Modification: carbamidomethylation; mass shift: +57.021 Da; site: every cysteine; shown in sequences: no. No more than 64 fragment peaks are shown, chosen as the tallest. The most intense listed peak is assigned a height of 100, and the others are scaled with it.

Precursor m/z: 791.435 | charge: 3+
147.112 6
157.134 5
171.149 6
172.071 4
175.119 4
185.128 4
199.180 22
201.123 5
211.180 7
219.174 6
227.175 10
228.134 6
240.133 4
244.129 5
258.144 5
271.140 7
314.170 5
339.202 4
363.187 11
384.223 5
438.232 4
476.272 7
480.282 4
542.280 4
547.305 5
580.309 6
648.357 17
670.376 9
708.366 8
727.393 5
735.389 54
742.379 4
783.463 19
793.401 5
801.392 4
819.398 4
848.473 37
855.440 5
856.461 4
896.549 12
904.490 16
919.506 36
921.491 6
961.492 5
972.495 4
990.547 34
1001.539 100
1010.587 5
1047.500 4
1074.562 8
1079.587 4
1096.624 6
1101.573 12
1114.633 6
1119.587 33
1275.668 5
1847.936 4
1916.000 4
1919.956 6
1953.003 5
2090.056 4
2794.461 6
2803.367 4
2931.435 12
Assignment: LKDLEALLNSK(+27.99)EAALSTALSEK 90%
Modified residues: formylation on K11 | Formula: C103H178N26O37 | Calculated mass: 2371.2846 Da | Intensity explained: 59% | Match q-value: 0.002 | From protein: Prelamin-A/C (LMNA, P02545) | Organism: Homo sapiens | Precursor neutral mass: 2371.283 Da | Residues the ladder does not order: L1-A6, S20-E21
Ion assignments: y1 = 147.112, internal AL-CO = 157.134, internal AL = 185.128, internal LL-CO = 199.180, internal LS = 201.123, internal LL = 227.175, internal LN = 228.134, internal KD = 244.129, y2-H2O = 258.144, internal LEA = 314.170, b3-H2O = 339.202, y3 = 363.187, y4 = 476.272, y5 = 547.305, y6 = 648.357, b6 = 670.376, b13++ = 727.393, y7 = 735.389, b7 = 783.463, y8 = 848.473, b8 = 896.549, b17-H2O++ = 904.490, y9 = 919.506, y10 = 990.547, b9 = 1010.587, y11-H2O = 1101.573, y11 = 1119.587, y12 = 1275.668

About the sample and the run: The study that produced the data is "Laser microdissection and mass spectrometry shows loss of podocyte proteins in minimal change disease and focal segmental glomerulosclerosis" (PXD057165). Organism(s): Homo sapiens. Enzymatic digestion was performed using trypsin. The measurements were made on Q Exactive.